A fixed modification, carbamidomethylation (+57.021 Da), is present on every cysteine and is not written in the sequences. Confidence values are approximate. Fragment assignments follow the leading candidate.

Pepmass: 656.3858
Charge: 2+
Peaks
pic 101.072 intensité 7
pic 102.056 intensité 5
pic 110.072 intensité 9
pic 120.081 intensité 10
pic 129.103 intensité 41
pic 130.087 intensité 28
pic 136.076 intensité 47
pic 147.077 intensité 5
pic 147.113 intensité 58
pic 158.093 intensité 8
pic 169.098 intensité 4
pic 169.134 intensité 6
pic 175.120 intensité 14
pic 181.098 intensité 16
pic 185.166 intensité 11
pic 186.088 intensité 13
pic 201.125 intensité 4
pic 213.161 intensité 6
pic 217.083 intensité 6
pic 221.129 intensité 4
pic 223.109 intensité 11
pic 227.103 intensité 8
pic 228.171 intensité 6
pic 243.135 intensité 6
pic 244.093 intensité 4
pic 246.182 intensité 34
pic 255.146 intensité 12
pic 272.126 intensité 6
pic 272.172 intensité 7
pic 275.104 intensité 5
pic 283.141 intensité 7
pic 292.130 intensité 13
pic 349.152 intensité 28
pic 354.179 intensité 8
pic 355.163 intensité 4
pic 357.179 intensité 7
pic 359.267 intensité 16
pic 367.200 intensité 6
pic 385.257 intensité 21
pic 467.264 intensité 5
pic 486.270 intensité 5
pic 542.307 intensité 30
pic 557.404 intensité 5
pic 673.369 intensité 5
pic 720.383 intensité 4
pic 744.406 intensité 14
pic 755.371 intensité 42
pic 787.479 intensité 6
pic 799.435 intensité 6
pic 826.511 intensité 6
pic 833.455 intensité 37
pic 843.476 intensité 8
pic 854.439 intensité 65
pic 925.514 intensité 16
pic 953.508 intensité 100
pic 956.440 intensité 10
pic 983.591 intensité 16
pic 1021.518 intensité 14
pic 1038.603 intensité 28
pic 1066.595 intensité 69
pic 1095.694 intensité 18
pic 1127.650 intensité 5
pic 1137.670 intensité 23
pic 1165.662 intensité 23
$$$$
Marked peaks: imm. E (102.056), y1-H2O (129.103), y1-NH3 (130.087), y1 (147.113), internal VL-CO (185.166), internal VL (213.161), b2 (217.083), y2-H2O (228.171), internal EL (243.135), y2 (246.182), internal GDV (272.126), y3 (359.267), b4 (486.270), y5 (557.404), b7 (755.371), y8 (826.511), b8 (854.439), a9 (925.514), b9 (953.508), a10 (1038.603), b10 (1066.595), y10 (1095.694), a11 (1137.670), b11 (1165.662)
Top hit: SELRPGDVVLVK [confident]
Elemental formula: C58H102N16O18
Calculated monoisotopic mass: 1310.7558 Da
Error: +0.9 ppm
Share of listed intensity explained: 58%
Cleavages seen: 7 of 11
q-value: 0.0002
Organism: Streptomyces rimosus
Observed mass: 1310.757 Da

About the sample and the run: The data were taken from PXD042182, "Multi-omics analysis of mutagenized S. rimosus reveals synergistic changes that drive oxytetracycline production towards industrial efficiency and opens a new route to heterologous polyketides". Taxonomy: Streptomyces rimosus subsp. rimosus. Experimental condition: material: cells. Peptides were produced with trypsin as the protease. Note that the instrument was Q Exactive HF. Charge deconvolution was applied to those fragments whose charge was readable.